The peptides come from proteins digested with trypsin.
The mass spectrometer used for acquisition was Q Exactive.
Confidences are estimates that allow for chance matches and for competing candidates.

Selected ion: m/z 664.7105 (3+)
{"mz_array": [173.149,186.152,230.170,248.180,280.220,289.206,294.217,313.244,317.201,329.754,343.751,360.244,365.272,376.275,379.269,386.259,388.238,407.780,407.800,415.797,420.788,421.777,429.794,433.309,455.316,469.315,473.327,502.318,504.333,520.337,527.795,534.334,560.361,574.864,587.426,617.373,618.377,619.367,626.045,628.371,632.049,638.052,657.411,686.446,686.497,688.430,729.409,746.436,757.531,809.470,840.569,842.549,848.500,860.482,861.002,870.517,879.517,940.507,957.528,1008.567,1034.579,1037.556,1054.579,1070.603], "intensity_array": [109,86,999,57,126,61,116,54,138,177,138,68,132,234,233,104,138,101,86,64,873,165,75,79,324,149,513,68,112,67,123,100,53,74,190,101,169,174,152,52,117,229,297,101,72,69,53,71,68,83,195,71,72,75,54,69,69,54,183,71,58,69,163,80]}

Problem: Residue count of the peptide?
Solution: The peptide is 11 residues long.

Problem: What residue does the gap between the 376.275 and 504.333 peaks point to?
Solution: They sit 128.058 apart, and that matches glutamine (Q) (residue mass 128.059).

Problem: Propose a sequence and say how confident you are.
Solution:
1) [TMT6plex]-K[TMT6plex]VAT[Phospho]PPNQNQK[TMT6plex]: 99%

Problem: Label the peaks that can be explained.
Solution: whole tag 230.170 | b4-H3PO4^2+ 420.788 | y1 376.275 | b3^2+ 379.269 | b4-H3PO4 840.569 | b1 587.426 | y6 957.528 | y3 618.377 | y7 1054.579 | b5-H3PO4^2+ 469.315 | b2^2+ 343.751 | y7^2+ 527.795 | precursor-H3PO4^3+ 632.049 | b1^2+ 294.217 | y2 504.333 | y5 860.482 | b7-H3PO4^2+ 574.864 | b2 686.497 | y4 746.436 | y7-NH3 1037.556 | b3 757.531 | y6-NH3 940.507 | y4-NH3 729.409